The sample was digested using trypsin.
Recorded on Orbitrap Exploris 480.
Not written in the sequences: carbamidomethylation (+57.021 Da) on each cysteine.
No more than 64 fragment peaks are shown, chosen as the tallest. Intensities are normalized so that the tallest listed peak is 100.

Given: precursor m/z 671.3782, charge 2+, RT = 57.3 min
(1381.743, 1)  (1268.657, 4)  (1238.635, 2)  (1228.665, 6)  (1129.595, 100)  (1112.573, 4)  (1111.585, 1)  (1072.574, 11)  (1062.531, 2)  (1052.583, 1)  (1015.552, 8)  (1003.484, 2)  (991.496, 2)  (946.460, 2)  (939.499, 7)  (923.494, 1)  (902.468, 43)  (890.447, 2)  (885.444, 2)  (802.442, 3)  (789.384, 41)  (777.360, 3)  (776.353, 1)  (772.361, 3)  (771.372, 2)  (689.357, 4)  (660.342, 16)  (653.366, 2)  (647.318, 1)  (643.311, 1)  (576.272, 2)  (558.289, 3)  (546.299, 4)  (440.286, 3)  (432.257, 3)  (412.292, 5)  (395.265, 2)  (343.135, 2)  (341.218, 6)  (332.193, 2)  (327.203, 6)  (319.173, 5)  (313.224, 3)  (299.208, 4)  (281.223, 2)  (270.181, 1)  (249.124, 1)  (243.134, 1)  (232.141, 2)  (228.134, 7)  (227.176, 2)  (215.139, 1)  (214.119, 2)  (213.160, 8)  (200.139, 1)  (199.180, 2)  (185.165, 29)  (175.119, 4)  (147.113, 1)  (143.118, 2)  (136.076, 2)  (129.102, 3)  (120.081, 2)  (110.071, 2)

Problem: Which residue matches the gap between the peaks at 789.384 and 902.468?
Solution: Taking the difference yields 113.084, in agreement with leucine or isoleucine (L/I), residue mass 113.084.

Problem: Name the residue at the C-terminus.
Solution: It is arginine (R).

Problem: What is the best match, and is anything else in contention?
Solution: {"LVGGLIENNISGR": "99%"}

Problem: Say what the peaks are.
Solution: 175.119 is y1+, 185.165 is a2+, 199.180 is int(LI-CO), 200.139 is int(NI-CO), 213.160 is b2+, 214.119 is int(VGG), 215.139 is int(IE-CO), 227.176 is int(LI), 228.134 is int(NI), 232.141 is y2+, 243.134 is int(IE), 270.181 is b3+, 299.208 is a4+, 319.173 is y3+, 327.203 is b4+, 341.218 is int(GGLI), 412.292 is a5+, 432.257 is y4+, 440.286 is b5+, 546.299 is y5+, 643.311 is y6-NH3+, 660.342 is y6+, 771.372 is y7-H2O+, 772.361 is y7-NH3+, 789.384 is y7+, 885.444 is y8-NH3+, 902.468 is y8+, 1015.552 is y9+, 1072.574 is y10+, 1111.585 is y11-H2O+, 1112.573 is y11-NH3+, 1129.595 is y11+, 1228.665 is y12+
Probable second peptide in the scan: GNESNEISEIHILANSER (3+), giving 576.272 is y5+, 689.357 is y6+, 802.442 is y7+, 939.499 is y8+, 1052.583 is y9+, 1268.657 is y11+, 1381.743 is y12+